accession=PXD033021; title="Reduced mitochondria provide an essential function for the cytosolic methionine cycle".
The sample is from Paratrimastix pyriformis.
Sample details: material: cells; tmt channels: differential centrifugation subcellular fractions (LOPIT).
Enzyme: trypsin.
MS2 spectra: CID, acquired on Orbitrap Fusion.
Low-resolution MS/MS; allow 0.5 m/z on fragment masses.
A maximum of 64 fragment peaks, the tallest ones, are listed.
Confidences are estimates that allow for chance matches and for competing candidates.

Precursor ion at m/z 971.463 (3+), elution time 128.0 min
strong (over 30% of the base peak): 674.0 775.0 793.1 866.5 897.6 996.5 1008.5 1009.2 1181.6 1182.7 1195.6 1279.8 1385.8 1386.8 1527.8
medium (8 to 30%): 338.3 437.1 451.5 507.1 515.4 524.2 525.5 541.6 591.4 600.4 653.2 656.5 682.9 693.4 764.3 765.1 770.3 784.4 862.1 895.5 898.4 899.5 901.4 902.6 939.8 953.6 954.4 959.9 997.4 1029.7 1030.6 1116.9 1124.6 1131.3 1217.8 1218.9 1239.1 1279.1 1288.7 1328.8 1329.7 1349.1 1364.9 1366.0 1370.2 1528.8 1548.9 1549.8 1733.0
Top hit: [TMT6plex]-QAINNMQSTFYGFGQVDEESVYR, probability 99%
Modifications: a TMT 6/10/11-plex tag on the N-terminus | Formula: C125[13C]4H191N32[15N]O42S | Calculated mass: 2911.3650 Da | Bonds covered: 15 of 22 | Source protein: Replication factor C subunit 2 (PAPYR_4959, A0ABQ8UL48) | Protein positions: 1967-1989 | Neutral mass: 2911.367 Da | Order not fixed by the main ion series: Q1-N4, N5-M6, S8-T9, D17-E18, Y22-R23
Matched peaks:
y2	338.3
y3	437.1
y4	524.2
y5	653.2
y7	897.6
y8	996.5
y9	1124.6
y10	1181.6
y10²⁺	591.4
y11	1328.8
y12	1385.8
y12²⁺	693.4
y13	1548.9
y13²⁺	775.0
b4	656.5
b6	901.4
b6²⁺	451.5
b7	1029.7
b9	1217.8
b10	1364.9
b11	1527.8
b12²⁺	793.1
b13²⁺	866.5
b16²⁺	1008.5
b3-NH3	525.5
b11²⁺ or y6-H2O	764.3
y7 isotope	898.4
b6 isotope	902.6
y8 isotope	997.4
b7 isotope	1030.6
y10 isotope	1182.7
b9 isotope	1218.9
y11 isotope	1329.7
b10 isotope	1366.0
y12 isotope	1386.8
b11 isotope	1528.8
y13 isotope	1549.8